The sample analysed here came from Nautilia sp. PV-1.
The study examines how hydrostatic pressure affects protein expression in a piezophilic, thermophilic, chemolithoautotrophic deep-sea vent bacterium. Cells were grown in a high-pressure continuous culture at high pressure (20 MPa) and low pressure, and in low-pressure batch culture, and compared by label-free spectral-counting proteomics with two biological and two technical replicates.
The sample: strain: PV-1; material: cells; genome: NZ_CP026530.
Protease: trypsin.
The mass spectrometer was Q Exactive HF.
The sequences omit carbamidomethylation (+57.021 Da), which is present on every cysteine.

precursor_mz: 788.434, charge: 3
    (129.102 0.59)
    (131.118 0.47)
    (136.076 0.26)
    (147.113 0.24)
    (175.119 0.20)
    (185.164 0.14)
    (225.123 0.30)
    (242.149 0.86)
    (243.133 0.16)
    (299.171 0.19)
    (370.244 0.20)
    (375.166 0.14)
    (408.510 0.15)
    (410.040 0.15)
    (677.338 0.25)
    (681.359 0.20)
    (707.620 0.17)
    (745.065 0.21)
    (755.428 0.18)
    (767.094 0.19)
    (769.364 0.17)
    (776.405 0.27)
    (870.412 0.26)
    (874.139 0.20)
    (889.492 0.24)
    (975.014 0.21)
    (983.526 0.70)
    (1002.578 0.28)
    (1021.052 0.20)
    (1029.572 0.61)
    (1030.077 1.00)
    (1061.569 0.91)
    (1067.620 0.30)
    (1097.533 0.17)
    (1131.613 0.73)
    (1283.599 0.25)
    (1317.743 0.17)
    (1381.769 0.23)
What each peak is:
y18-CH4SO++ M+1	1030.077
y18++	1061.569
b2	242.149
y9	1131.613
y16++	983.526
y18-CH4SO++	1029.572
b2-NH3	225.123
y9-CH4SO	1067.620
y8	1002.578
y6	776.405
y5	677.338
y7	889.492
y11	1381.769
y16-NH3++	975.014
y1	175.119
b12++	681.359
b3	299.171
prec-CH4SO+++	767.094
y12++	755.428
int. IE	243.133
Candidate sequences:
1) LQGVNINDKHIELIVNQM(+15.99)LR [0.99]
Modifications: oxidation on M18 | Monoisotopic mass: 2362.2791 Da | Explained intensity: 66% | Bonds covered: 11 of 19 | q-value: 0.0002 | Measured neutral mass: 2362.280 Da | Order not fixed by the main ion series: L1-Q2, N5-D8, H10-I11, N16-L19